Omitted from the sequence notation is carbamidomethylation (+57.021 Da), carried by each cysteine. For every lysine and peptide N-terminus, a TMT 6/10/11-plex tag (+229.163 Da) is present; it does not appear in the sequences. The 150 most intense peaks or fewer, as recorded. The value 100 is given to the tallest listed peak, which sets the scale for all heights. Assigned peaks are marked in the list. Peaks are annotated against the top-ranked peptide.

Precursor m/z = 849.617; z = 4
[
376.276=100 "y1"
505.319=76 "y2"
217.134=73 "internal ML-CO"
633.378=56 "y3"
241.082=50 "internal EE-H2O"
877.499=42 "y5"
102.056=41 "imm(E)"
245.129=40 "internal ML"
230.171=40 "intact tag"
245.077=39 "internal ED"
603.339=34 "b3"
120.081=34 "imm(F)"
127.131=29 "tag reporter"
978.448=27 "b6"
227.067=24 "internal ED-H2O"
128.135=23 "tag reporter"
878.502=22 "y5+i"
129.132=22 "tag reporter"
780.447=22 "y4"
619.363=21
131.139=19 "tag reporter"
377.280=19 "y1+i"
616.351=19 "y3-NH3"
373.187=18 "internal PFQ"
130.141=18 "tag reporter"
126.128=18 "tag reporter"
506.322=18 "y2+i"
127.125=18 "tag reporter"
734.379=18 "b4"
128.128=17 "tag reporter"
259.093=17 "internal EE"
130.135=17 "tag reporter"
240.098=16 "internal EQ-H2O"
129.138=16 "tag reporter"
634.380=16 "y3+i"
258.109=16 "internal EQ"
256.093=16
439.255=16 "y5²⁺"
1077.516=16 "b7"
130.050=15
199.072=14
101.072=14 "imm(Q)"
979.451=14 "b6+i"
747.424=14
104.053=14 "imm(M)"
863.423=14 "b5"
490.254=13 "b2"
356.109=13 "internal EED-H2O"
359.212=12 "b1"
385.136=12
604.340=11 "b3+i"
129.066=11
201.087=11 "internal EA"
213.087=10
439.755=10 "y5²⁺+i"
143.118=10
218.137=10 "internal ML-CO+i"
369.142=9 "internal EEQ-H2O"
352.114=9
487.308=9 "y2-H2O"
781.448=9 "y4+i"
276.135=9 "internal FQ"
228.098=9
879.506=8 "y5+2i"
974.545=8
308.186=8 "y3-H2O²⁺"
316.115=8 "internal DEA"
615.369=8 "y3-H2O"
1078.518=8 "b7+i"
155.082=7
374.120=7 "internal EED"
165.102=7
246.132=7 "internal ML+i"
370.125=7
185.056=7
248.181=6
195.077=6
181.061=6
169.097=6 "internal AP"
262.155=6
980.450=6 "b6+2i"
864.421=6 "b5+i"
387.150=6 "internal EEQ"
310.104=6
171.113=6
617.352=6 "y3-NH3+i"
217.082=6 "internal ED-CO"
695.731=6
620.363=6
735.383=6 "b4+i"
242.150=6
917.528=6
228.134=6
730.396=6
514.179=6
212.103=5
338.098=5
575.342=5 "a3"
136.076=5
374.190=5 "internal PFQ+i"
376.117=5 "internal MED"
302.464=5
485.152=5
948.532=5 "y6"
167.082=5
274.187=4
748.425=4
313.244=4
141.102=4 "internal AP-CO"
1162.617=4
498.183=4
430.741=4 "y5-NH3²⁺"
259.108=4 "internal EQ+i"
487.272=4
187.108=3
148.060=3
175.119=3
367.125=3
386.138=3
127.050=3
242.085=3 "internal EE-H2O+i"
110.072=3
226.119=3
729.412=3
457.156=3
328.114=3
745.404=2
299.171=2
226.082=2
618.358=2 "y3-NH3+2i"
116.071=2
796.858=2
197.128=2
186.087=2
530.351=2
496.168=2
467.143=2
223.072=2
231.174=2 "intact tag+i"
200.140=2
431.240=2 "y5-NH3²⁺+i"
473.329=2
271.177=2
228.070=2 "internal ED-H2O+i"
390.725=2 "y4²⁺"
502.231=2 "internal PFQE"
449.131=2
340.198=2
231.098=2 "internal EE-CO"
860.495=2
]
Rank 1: EMLMEDVGS(ph)EEEQEEEDEAPFQEK
Conf.: 99%
Elemental formula: C133[13C]8H218N29[15N]2O59PS2; Calculated mass: 3394.4399 Da; Cleavages seen: 13 of 23; Protein's organism: Homo sapiens; Observed mass: 3394.439 Da

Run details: Source organism: Homo sapiens. Sample details: strain: MCF-7; material: cells; mixed conditions: estrogen; estrogen plus rapamycin. The instrument used was Q Exactive.